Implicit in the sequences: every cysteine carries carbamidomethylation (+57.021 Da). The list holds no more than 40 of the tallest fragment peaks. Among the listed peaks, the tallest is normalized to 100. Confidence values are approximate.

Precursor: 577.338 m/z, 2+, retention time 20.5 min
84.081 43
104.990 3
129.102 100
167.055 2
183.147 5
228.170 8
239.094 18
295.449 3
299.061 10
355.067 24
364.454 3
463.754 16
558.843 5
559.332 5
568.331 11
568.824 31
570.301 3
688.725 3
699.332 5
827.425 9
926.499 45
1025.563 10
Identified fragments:
ion	m/z
y5	570.301
y6	699.332
y7	827.425
y8	926.499
y8^2	463.754
y9	1025.563
b2	228.170
y1-H2O	129.102
prec-H2O^2	568.331
prec-NH3^2	568.824
immonium K-NH3	84.081
Best candidate: KVVKEHTGQK [99%]
Mods: none | Formula: C50H88N16O15 | Calculated monoisotopic mass: 1152.6615 Da | Share of listed intensity explained: 78% | Bond coverage: 5 of 9 | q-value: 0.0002 | Protein: Lon protease (lon-II, Q88KI8) | Measured neutral mass: 1152.661 Da

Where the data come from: Biological source: Pseudomonas putida KT2440. Sample conditions: strain: PaW85 (KT2440 isogenic); material: whole cells; genotype: truA deletion; medium: M9 glucose + casamino acids; time: mid-log phase. enzyme=trypsin. Measurements were performed with LTQ Orbitrap XL as the instrument.